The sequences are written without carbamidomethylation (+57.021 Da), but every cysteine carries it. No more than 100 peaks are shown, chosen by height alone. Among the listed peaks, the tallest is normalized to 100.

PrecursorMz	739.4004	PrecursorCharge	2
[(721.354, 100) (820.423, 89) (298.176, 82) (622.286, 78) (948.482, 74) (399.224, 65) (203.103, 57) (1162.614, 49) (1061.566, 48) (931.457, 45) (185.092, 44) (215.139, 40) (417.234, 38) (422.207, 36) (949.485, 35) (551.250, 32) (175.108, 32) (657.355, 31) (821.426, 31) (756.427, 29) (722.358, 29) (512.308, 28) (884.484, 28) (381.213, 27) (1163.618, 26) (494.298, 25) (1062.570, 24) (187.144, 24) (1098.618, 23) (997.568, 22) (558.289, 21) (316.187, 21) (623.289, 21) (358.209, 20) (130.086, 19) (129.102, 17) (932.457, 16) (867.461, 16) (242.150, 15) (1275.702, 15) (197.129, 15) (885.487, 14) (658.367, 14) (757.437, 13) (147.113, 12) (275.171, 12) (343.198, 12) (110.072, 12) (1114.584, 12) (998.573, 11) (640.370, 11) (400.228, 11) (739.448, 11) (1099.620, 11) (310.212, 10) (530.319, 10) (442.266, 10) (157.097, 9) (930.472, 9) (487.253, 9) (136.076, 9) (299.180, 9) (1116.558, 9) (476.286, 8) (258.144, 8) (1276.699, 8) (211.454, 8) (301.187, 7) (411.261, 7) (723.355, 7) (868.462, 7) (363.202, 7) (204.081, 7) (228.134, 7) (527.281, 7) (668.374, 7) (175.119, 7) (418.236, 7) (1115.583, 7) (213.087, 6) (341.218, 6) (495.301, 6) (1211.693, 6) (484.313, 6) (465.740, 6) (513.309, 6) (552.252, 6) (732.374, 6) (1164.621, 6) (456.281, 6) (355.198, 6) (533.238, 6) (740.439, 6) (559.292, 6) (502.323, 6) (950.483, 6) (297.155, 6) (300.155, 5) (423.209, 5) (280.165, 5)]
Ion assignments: 721.354 is y(6); 820.423 is y(7); 298.176 is b(3)-H2O; 622.286 is y(5); 948.482 is y(8); 399.224 is b(4)-H2O; 203.103 is b(2); 1162.614 is y(10); 1061.566 is y(9); 931.457 is y(8)-NH3; 185.092 is b(2)-H2O; 215.139 is internal TL; 417.234 is b(4); 422.207 is y(3); 949.485 is y(8) M+1; 551.250 is y(4); 175.108 is a(2); 657.355 is y(6)-CH4SO; 821.426 is y(7) M+1; 756.427 is y(7)-CH4SO; 722.358 is y(6) M+1; 512.308 is b(5)-H2O; 884.484 is y(8)-CH4SO; 1163.618 is y(10) M+1; 1062.570 is y(9) M+1; 187.144 is internal TL-CO; 1098.618 is y(10)-CH4SO; 997.568 is y(9)-CH4SO; 558.289 is y(5)-CH4SO; 316.187 is b(3); 623.289 is y(5) M+1; 358.209 is y(3)-CH4SO; 130.086 is y(1)-NH3; 129.102 is y(1)-H2O; 932.457 is y(8)-NH3 M+1; 242.150 is internal LQ; 1275.702 is y(11); 197.129 is internal TL-H2O; 885.487 is y(8)-CH4SO M+1; 757.437 is y(7)-CH4SO M+1; 147.113 is y(1); 275.171 is y(2); 343.198 is internal TLQ; 998.573 is y(9)-CH4SO M+1; 640.370 is b(6)-H2O; 400.228 is b(4)-H2O M+1; 1099.620 is y(10)-CH4SO M+1; 530.319 is b(5); 442.266 is internal TLQV; 930.472 is y(8)-H2O; 487.253 is y(4)-CH4SO; 299.180 is b(3)-H2O M+1; 258.144 is y(2)-NH3; 1276.699 is y(11) M+1; 723.355 is y(6) M+2; 228.134 is internal QV; 418.236 is b(4) M+1; 341.218 is internal LQV; 1211.693 is y(11)-CH4SO; 465.740 is y(8)-H2O(2+); 513.309 is b(5)-H2O M+1; 552.252 is y(4) M+1; 1164.621 is y(10) M+2; 456.281 is internal LTLQ; 533.238 is y(4)-H2O; 559.292 is y(5)-CH4SO M+1; 502.323 is a(5); 950.483 is y(8) M+2; 300.155 is internal VAE; 423.209 is y(3) M+1
Proposed peptide: TTLTLQVVAEM[+15.9949]QK
Match probability: 99%
Modifications: oxidation on M11 | Molecular formula: C63H112N16O22S | Precursor error: +0.3 ppm | Cleavages seen: 11 of 12 | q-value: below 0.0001 | Neutral mass: 1476.786 Da

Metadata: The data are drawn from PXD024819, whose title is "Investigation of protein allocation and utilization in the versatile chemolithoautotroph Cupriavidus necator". The sample analysed here came from Cupriavidus necator H16. The study asks how the chemolithoautotroph Cupriavidus necator H16 allocates its proteome across growth conditions. Cells were grown in chemostats limited by fructose, formate, succinate or ammonium, with the dilution (growth) rate raised stepwise from 0.05 to 0.25 per hour. Steady-state proteomes were quantified label-free and used to constrain a resource balance analysis model. Conditions of this sample: strain: H16 (DSM 428); genome: GCA_000009285.2; material: whole cells; setting: chemostat steady state; medium: minimal medium, ammonium limitation (fructose carbon source); dilution rate: 0.25 per hour. Proteins were cut into peptides with trypsin. The peptide ions were fragmented by HCD; the mass spectrometer was Q Exactive HF.